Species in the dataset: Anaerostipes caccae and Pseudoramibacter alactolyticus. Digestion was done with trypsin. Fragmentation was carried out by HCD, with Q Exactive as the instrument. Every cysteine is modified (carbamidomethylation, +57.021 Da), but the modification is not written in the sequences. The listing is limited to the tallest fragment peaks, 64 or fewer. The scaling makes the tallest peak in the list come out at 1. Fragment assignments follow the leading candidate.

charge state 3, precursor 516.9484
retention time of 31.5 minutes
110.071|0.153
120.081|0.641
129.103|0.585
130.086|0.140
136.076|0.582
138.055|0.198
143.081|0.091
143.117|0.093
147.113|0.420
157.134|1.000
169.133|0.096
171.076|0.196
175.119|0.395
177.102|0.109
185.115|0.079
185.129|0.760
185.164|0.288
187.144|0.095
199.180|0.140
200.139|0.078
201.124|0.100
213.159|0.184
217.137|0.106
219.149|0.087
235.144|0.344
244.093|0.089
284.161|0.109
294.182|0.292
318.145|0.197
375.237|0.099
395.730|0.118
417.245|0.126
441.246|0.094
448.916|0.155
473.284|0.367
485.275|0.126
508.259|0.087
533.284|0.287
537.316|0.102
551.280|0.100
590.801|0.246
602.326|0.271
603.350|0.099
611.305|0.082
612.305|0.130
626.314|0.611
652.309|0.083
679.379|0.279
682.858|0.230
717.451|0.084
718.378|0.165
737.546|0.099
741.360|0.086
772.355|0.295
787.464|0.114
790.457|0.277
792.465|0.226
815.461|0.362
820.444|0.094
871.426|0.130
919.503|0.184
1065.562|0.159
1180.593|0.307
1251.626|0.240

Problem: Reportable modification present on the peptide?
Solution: Nope.

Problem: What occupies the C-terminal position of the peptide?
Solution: Lysine (K).

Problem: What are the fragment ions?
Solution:
| m/z | ion |
|---|---|
| 147.113 | y1 |
| 294.182 | y2 |
| 551.280 | y4 |
| 679.379 | y5 |
| 792.465 | y6 |
| 1065.562 | y9 |
| 533.284 | y9++ |
| 1180.593 | y10 |
| 590.801 | y10++ |
| 1251.626 | y11 |
| 626.314 | y11++ |
| 682.858 | y12++ |
| 718.378 | y13++ |
| 185.129 | b2 |
| 129.103 | y1-H2O |
| 130.086 | y1-NH3 |
| 157.134 | a2 |
| 244.093 | internal ADG |
| 120.081 | imm. F |

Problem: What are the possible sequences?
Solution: IAIADGDTIKQEFK
Posterior probability: 99%

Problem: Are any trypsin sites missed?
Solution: The chain stayed uncut after K10, which makes 1.

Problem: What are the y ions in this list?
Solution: y1, y2, y4, y5, y6, y9, y10, y11, y12 and y13.